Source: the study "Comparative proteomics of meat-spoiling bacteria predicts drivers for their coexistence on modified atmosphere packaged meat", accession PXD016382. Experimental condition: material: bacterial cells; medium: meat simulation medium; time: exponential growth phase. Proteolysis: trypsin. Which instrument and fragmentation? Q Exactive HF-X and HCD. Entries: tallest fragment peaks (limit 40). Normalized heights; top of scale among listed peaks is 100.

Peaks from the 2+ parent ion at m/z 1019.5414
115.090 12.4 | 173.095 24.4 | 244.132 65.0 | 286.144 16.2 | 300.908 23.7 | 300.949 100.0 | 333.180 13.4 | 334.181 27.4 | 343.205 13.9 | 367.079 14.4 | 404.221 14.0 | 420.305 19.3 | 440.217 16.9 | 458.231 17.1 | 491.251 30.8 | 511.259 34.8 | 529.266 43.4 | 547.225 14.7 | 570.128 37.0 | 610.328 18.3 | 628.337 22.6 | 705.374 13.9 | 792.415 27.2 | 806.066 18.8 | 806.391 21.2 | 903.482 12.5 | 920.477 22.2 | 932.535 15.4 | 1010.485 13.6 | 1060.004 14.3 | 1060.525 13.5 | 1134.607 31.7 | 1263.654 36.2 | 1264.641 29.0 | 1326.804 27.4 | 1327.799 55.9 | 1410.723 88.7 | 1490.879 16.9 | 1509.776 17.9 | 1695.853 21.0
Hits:
- TAAVDAVFETIQSTLSAGEK [99%]
Modified residues: none
Chemical formula: C88H144N22O33
Theoretical neutral mass: 2037.0266 Da
Share of listed intensity explained: 53%
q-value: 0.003
Protein: DNA-binding protein HU (CKN69_10455, A0A2R8A0F1)
Position in protein: 23-42
Protein's organism: Carnobacterium divergens
Observed mass: 2037.068 Da
Annotation: 173.10 is b2; 244.13 is b3; 286.14 is int AVD; 333.18 is y3; 343.21 is b4; 404.22 is y4; 440.22 is b5-H2O; 458.23 is b5; 491.25 is y5; 511.26 is b6-H2O; 529.27 is b6; 610.33 is b7-H2O; 628.34 is b7; 792.42 is y8; 920.48 is y9; 1134.61 is y11; 1263.65 is y12; 1410.72 is y13; 1509.78 is y14; 1695.85 is y16